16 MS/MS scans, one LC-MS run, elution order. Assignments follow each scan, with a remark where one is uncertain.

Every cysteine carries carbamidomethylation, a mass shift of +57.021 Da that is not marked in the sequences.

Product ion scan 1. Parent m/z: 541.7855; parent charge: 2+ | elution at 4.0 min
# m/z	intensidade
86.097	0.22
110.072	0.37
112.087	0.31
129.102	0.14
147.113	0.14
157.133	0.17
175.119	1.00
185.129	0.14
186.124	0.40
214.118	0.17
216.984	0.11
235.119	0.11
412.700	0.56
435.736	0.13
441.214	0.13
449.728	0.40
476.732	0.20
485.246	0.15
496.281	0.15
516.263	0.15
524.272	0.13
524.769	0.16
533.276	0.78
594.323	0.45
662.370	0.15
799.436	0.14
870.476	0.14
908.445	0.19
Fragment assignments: none made
Candidate: no peptide assigned

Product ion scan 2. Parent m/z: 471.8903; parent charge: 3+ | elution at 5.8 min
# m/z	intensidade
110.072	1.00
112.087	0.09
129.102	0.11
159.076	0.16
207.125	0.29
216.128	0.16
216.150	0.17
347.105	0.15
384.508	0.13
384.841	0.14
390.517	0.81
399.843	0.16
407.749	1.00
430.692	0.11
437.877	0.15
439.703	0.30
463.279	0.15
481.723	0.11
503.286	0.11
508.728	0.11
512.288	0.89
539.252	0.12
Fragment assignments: none made
Candidate: no peptide assigned

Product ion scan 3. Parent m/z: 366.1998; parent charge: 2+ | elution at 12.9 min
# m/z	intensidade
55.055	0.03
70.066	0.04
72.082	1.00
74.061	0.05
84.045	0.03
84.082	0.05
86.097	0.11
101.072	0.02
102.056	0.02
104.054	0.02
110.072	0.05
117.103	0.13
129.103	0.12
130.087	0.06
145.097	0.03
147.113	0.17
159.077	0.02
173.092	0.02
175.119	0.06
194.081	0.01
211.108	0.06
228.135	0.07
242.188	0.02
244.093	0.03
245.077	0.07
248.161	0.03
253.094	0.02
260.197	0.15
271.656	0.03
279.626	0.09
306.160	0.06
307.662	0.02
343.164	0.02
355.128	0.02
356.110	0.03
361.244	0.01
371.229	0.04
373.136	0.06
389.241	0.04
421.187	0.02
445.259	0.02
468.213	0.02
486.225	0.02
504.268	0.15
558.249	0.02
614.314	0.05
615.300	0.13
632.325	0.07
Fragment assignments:
m/z 147.11: y1
m/z 260.20: y2
m/z 389.24: y3
m/z 343.16: b4
m/z 129.10: y1-H2O
m/z 130.09: y1-NH3
m/z 242.19: y2-H2O
m/z 371.23: y3-H2O
m/z 84.05: imm(E-H2O)
m/z 84.08: imm(K-NH3)
m/z 86.10: imm(L/I)
m/z 102.06: imm(E)
Candidate: AAAEELK
Probability: 0.60
Alternative assignments: anything else (0.40)

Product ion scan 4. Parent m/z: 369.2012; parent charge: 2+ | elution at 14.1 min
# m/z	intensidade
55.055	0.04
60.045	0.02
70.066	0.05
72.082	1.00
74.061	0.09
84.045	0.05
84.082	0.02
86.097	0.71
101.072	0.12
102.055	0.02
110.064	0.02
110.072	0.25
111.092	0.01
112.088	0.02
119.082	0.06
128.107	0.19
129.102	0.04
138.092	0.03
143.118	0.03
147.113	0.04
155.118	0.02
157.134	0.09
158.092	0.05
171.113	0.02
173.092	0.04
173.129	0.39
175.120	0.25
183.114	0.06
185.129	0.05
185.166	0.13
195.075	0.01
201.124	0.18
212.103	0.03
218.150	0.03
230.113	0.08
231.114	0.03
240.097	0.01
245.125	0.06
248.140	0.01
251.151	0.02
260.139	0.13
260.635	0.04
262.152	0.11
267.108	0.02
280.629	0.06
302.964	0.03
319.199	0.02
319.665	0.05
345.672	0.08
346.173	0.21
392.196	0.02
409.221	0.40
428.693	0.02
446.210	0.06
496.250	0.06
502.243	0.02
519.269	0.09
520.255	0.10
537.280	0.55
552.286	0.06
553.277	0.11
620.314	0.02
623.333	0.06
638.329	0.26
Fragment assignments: none made
Candidate: no reliable match

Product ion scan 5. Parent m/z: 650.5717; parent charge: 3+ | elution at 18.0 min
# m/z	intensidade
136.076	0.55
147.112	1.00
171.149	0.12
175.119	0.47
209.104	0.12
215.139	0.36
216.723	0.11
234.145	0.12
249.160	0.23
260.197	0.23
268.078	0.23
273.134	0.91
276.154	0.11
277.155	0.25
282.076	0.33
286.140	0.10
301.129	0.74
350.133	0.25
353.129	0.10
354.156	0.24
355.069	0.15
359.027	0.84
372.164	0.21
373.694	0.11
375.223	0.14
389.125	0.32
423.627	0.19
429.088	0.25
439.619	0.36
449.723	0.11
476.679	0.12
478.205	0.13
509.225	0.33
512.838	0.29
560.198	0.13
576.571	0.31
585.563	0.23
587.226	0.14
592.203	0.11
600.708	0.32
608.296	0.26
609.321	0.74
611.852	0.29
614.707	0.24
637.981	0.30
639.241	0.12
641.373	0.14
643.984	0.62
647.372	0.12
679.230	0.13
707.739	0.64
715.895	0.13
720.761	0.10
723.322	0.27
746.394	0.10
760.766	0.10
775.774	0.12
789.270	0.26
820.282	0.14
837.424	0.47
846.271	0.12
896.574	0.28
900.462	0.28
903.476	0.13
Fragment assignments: none made
Candidate: no peptide assigned

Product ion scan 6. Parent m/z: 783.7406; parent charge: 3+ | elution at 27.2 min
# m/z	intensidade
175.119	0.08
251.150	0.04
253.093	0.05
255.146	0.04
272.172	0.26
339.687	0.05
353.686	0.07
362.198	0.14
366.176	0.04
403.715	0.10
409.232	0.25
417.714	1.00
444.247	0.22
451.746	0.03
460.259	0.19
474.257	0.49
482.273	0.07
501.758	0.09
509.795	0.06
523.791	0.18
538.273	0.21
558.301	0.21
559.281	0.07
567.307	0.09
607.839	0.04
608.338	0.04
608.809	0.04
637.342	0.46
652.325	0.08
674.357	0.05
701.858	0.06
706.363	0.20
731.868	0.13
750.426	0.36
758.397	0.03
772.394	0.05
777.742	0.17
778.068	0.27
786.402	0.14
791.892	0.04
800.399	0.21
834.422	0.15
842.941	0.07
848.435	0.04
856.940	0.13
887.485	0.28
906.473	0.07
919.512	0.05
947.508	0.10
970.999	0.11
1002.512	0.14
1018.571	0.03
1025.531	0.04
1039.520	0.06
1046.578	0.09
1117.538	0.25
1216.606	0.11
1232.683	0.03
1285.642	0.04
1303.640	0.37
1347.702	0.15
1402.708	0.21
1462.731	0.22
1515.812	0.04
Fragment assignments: none made
Candidate: unidentified

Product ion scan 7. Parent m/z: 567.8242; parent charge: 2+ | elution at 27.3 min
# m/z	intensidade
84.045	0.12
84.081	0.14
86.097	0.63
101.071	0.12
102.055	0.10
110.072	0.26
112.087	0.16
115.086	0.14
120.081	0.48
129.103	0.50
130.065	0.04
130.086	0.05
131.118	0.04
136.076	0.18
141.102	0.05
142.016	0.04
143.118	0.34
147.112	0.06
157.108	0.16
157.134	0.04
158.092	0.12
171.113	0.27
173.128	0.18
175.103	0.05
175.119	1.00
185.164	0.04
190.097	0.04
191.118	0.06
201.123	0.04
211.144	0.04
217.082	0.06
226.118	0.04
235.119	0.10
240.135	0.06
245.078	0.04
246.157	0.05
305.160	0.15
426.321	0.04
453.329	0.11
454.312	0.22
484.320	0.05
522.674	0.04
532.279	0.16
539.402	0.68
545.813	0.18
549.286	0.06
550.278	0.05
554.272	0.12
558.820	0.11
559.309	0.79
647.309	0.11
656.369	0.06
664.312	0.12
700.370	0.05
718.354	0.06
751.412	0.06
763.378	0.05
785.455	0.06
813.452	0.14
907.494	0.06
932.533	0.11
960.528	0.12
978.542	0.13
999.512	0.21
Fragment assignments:
m/z 175.12: y1
m/z 751.41: y7
m/z 907.49: y9
m/z 978.54: y10
m/z 700.37: b8
m/z 813.45: b9
m/z 960.53: b10
m/z 157.11: y1-H2O
m/z 158.09: y1-NH3
m/z 305.16: y2-NH3
m/z 932.53: a10
m/z 558.82: precursor-H2O^2
m/z 559.31: precursor-NH3^2
m/z 86.10: imm(L/I)
m/z 112.09: imm(R-NH3)
m/z 120.08: imm(F)
Candidate: RAGVGTGTLFR
Probability: 0.90
Calculated mass: 1133.6305 Da
Explained intensity: 43%
Bond coverage: 6 of 10
Protein's organism: Frankia alni

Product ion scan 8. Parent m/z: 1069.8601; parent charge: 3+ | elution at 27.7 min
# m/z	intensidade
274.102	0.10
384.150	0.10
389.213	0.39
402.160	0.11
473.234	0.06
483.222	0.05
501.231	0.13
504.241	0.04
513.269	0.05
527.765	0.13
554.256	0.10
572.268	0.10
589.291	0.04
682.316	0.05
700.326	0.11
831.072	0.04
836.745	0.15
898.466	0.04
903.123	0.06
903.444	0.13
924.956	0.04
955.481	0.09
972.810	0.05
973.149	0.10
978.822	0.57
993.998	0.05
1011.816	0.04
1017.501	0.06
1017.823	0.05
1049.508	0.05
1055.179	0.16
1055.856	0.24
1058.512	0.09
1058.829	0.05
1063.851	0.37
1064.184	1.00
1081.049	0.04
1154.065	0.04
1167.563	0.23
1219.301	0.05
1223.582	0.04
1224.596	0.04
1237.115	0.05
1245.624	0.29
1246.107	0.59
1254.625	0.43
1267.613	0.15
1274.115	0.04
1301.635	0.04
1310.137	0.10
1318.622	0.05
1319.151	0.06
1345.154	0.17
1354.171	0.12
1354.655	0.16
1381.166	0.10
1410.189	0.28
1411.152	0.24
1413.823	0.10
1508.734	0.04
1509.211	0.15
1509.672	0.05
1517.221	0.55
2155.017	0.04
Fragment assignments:
m/z 389.21: y3
m/z 504.24: y4
m/z 527.77: y9^2
m/z 1081.05: y22^2
m/z 1254.63: y25^2
m/z 1354.17: y27^2
m/z 978.82: y30^3
m/z 274.10: b3
m/z 402.16: b5
m/z 501.23: b6
m/z 572.27: b7
m/z 700.33: b8
m/z 1410.19: b30^2
m/z 1517.22: b32^2
m/z 924.96: y19-NH3^2
m/z 1154.07: y23-NH3^2
m/z 1245.62: y25-H2O^2
m/z 1246.11: y25-NH3^2
m/z 1310.14: y26-NH3^2
m/z 1345.15: y27-H2O^2
m/z 384.15: b5-H2O
m/z 483.22: b6-H2O
m/z 554.26: b7-H2O
m/z 682.32: b8-H2O
m/z 1509.67: b17-H2O
m/z 1508.73: b32-NH3^2
m/z 473.23: a6
m/z 1063.85: precursor-H2O^3
m/z 1064.18: precursor-NH3^3
Candidate: TGDAGVAQPSYGTHAGGGGGVTVRPPRAEDVDR
Probability: 0.90
Calculated mass: 3206.5453 Da
Explained intensity: 66%
Bond coverage: 10 of 32
Protein's organism: Frankia alni

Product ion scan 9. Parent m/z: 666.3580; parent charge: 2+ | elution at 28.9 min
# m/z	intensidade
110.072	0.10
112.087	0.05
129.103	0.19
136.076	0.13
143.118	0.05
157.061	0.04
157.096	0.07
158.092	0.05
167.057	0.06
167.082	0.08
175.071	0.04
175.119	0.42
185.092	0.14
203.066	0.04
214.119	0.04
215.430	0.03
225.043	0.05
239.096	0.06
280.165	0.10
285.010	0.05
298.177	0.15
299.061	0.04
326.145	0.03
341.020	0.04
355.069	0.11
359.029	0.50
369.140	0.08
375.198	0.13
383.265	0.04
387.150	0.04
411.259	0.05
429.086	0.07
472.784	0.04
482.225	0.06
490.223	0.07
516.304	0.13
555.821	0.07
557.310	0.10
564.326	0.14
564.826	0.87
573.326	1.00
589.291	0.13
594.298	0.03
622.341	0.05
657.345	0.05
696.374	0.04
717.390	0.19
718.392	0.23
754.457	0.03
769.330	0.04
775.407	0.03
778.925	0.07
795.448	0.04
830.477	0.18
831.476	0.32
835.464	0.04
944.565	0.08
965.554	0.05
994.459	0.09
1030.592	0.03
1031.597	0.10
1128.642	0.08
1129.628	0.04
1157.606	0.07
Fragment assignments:
m/z 175.12: y1
m/z 557.31: y5
m/z 573.33: y10^2
m/z 775.41: b7
m/z 1157.61: b11
m/z 158.09: y1-NH3
m/z 696.37: y6-NH3
m/z 795.45: y7-NH3
m/z 965.55: y9-NH3
m/z 564.33: y10-H2O^2
m/z 657.35: precursor-H2O^2
m/z 112.09: imm(R-NH3)
m/z 136.08: imm(Y)
Candidate: ADYGLVRPGVER
Probability: 0.50
Alternative assignments: anything else (0.50)
Another precursor seems to contribute: SDPSIIKVDAER [z=2] - b2 203.07, y3 375.20, b4 387.15, y4 490.22, y5 589.29, y6 717.39, y7 830.48, y9 1030.59

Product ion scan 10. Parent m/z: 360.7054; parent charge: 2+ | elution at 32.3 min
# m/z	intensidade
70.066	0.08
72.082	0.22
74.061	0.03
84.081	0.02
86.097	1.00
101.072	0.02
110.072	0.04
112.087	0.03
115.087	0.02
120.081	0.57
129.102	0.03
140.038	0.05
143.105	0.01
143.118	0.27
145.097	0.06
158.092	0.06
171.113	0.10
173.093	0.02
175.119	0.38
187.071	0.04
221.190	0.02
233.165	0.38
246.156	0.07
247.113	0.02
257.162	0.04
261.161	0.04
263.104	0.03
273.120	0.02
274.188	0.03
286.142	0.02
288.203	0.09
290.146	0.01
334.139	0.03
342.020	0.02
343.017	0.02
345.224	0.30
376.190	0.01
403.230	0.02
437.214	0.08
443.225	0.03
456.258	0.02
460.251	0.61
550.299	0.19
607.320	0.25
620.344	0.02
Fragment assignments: none made
Candidate: unassigned

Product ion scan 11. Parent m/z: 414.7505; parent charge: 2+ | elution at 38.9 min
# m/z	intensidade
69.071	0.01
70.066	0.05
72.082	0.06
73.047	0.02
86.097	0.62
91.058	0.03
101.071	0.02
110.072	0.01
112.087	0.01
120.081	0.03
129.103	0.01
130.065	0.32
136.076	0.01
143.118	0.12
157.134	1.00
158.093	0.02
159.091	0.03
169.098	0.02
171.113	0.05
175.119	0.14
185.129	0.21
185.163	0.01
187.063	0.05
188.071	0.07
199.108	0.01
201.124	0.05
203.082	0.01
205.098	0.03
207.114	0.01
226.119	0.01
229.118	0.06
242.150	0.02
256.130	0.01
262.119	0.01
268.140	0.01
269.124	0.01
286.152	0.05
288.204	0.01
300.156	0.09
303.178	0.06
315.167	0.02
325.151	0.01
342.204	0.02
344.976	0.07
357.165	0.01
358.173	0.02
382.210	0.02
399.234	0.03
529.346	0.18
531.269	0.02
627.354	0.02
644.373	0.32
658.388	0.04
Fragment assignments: none made
Candidate: unknown

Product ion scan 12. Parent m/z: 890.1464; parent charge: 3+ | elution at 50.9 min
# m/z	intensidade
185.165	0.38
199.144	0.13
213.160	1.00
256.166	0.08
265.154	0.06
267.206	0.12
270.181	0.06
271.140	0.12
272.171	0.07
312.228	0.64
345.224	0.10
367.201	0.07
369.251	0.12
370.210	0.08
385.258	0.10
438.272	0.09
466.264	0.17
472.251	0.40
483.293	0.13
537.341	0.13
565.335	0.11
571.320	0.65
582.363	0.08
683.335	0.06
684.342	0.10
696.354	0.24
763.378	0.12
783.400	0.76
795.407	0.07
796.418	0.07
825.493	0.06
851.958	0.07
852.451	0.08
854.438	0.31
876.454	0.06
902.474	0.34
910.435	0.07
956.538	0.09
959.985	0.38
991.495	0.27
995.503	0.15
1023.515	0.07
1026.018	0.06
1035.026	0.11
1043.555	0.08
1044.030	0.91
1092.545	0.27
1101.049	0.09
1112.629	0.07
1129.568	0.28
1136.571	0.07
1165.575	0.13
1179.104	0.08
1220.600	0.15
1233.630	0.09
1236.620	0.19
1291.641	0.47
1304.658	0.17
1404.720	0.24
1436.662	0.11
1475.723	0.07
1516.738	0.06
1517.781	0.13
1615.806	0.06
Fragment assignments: none made
Candidate: not identified

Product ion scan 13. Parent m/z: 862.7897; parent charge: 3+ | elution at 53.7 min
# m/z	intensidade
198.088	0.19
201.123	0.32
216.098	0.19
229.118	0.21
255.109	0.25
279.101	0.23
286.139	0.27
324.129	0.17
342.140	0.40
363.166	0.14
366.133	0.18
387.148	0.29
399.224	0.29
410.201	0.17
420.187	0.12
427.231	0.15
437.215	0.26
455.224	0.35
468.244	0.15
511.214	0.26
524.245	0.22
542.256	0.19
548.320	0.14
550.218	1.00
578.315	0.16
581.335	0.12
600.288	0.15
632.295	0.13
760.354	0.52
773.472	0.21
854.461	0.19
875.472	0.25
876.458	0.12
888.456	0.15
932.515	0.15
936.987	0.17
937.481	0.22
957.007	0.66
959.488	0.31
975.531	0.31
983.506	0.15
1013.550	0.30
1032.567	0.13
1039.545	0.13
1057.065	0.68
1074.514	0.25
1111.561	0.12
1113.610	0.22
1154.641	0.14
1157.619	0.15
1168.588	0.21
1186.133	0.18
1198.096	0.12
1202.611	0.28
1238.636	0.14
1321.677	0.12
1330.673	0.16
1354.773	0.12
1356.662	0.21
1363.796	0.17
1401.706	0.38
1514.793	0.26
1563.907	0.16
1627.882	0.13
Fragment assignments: none made
Candidate: unassigned
Several fragments fit a peptide of similar m/z: GFAEAGSDGIVQVSTGGAEYLSGSTVK [z=3] - y6 578.32, y8 854.46, y9 983.51, y11 1111.56, y12 1168.59, y14 1356.66

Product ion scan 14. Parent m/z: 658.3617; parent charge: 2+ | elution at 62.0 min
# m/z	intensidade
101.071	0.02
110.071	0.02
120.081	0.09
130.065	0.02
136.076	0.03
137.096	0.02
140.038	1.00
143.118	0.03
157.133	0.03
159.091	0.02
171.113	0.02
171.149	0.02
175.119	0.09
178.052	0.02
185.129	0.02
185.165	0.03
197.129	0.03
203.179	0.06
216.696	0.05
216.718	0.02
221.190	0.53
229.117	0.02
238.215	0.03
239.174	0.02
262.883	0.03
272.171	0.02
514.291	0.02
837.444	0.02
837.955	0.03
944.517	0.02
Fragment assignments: none made
Candidate: no peptide assigned

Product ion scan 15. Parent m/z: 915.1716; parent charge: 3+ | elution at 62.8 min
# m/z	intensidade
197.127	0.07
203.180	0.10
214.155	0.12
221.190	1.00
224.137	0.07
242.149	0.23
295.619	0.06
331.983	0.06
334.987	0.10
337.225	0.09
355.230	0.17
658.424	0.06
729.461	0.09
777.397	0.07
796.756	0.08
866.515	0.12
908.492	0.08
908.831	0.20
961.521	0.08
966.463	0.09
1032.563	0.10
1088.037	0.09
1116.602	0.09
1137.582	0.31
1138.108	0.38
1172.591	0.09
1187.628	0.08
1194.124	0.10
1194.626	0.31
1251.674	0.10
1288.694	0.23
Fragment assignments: none made
Candidate: none found

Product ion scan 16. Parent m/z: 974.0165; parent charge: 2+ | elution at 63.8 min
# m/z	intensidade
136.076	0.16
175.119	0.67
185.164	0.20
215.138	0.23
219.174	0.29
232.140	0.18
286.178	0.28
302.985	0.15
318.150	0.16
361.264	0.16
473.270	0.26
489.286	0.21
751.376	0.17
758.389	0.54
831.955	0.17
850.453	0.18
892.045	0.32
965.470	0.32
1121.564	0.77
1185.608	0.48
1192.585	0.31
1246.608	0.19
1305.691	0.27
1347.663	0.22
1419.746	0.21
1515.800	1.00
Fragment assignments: none made
Candidate: unassigned

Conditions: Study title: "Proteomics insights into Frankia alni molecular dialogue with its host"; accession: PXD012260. In terms of species, the sample is from Frankia alni ACN14a. Proteolysis: trypsin. Analysis was carried out on Q Exactive.